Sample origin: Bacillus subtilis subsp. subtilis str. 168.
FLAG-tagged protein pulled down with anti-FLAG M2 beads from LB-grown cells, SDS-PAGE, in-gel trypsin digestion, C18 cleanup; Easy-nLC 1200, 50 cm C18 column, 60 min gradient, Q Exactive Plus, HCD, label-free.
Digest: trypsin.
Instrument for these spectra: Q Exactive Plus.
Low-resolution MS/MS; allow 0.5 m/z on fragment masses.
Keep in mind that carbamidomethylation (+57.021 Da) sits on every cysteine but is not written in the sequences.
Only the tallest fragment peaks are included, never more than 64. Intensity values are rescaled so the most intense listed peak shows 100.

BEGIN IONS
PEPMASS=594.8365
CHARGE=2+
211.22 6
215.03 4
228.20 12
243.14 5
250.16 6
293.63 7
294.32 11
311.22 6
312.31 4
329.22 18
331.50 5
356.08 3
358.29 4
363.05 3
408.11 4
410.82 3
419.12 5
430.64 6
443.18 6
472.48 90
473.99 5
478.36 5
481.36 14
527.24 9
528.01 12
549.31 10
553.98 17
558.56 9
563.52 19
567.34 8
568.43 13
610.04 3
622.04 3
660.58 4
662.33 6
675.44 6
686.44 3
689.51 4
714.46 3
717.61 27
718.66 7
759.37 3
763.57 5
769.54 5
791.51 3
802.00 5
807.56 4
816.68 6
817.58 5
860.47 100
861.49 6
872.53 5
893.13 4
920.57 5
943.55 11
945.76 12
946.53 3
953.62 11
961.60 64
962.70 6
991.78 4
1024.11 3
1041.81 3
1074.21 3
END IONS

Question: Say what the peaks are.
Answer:
478.36 → y4
549.31 → y5 +A
662.33 → y6 +L
763.57 → y7 +T
860.47 → y8 +P
961.60 → y9 +T
481.36 → y9 2+
228.20 → b2 +VQ
329.22 → b3 +T
527.24 → b5 +PT
472.48 → y9-H2O 2+
211.22 → b2-NH3
311.22 → b3-H2O
953.62 → b9-H2O
943.55 → y9-H2O or a9
861.49 → y8 13C
962.70 → y9 13C

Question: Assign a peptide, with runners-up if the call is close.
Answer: VQTPTLAM[Oxidation]IAK
Probability: 0.99

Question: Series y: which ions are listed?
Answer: y4, y5, y6, y7, y8 and y9.

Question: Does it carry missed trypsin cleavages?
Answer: None present.

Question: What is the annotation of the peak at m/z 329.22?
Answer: The ion observed at m/z 329.22 is b3. It represents the first 3 residues (VQT), charge 1+.